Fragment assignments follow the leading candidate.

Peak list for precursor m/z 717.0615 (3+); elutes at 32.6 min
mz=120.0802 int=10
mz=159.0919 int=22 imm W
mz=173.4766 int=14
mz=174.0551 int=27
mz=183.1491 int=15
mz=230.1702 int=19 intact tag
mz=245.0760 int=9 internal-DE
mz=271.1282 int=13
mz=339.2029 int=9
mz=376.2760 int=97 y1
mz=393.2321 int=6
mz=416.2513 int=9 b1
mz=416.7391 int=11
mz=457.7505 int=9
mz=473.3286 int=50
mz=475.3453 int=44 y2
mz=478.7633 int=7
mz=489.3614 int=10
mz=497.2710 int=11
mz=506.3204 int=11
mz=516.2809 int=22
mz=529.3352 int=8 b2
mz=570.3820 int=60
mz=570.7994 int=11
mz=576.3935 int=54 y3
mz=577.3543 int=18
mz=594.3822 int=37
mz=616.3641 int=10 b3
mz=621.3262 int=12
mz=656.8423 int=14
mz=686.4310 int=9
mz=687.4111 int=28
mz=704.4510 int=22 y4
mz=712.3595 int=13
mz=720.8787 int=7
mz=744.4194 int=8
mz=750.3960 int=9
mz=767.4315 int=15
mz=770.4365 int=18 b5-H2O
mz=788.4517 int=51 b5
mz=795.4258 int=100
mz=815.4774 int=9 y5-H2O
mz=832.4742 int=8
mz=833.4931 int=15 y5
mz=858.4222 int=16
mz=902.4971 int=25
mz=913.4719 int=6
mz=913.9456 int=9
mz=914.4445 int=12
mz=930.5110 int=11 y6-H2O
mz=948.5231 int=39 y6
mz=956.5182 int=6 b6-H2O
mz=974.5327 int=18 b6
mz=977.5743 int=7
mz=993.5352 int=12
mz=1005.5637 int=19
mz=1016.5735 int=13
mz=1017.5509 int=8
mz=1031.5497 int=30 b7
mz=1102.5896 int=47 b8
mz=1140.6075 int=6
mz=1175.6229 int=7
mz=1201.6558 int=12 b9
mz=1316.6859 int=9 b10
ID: [TMT6plex]-WLSATWGAVDEQTVK[TMT6plex]
Match confidence: 99%
Next best: n/a
Modifications: a TMT 6/10/11-plex tag on the N-terminus and a TMT 6/10/11-plex tag on K15
Chemical formula: C93[13C]8H155N21[15N]2O28
Bond coverage: 13 of 14
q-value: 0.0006
Measured neutral mass: 2148.163 Da

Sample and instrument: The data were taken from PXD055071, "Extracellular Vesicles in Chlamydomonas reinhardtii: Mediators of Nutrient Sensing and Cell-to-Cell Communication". Sample organism: Chlamydomonas reinhardtii. The sample: material: extracellular vesicles from culture medium. Proteolytic enzyme: trypsin. MS instrument: Orbitrap Fusion | fragmentation: HCD.